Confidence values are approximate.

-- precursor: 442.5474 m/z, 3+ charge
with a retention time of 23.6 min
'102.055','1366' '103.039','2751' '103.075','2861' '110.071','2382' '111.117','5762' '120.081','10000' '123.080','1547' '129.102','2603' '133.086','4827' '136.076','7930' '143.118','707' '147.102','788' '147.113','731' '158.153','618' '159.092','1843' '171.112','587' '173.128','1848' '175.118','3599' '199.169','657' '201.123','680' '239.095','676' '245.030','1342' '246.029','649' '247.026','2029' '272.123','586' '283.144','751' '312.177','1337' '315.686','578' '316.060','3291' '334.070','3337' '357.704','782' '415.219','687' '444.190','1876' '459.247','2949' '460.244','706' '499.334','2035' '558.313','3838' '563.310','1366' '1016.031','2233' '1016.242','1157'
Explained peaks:
* 175.118 = y1 +R
* 312.177 = y2 +H
* 459.247 = y3 +F
* 558.313 = y4 +V
* 357.704 = y6++ +GV
* 415.219 = y7++ +D
* 102.055 = a1
* 272.123 = internal-DGV
* 110.071 = Imm-H
* 120.081 = Imm-F
* 136.076 = Imm-Y
Interpretation: EGFYDGVVFHR
Match confidence: near certain
Alternatives: none
Chemical formula: C62H84N16O17; Calculated monoisotopic mass: 1324.6200 Da; Error: +0.3 ppm; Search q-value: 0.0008; Neutral mass: 1324.620 Da

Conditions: The origin of the sample is Caulobacter vibrioides NA1000. Cells lysed by pressure disruption, TCA/acetone protein precipitation, Lys-C/trypsin digestion, SCX fractionation, Fe-IMAC phosphopeptide enrichment; nano-LC C18 reversed phase, Q Exactive data-dependent MS/MS, positive mode. The peptides result from digestion with trypsin. The instrument was Q Exactive, and the fragmentation method was HCD.